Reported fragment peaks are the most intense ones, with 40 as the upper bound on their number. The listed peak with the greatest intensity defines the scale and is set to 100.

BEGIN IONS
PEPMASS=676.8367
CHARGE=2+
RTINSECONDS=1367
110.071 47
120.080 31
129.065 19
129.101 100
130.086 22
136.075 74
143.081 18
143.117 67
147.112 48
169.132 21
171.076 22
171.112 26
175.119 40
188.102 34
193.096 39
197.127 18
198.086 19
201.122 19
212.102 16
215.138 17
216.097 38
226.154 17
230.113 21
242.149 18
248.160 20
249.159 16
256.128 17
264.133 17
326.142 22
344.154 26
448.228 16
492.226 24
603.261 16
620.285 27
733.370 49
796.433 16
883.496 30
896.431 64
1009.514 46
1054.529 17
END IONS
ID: NTQLYIQDETK, high
Elemental formula: C58H93N15O22
Mass error: -2.3 ppm
Matched intensity: 56%
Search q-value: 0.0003
Neutral mass: 1351.659 Da
Matched peaks: [(129.101, "y1-18"), (130.086, "y1-17"), (136.075, "Imm-Y"), (147.112, "y1"), (188.102, "a2"), (198.086, "b2-18"), (212.102, "int. TQ-18"), (216.097, "b2"), (230.113, "int. TQ"), (242.149, "int. QL"), (248.160, "y2"), (326.142, "b3-18"), (344.154, "b3"), (492.226, "y4"), (603.261, "y5-17"), (620.285, "y5"), (733.370, "y6"), (896.431, "y7"), (1009.514, "y8")]

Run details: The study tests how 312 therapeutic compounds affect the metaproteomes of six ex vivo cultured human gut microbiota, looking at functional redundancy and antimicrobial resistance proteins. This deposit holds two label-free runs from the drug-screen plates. Recorded for this sample: organism: human gut metagenome; material: feces (ex vivo cultured gut microbiota). Cleaved with trypsin. Acquired on Orbitrap Exploris 480 with HCD.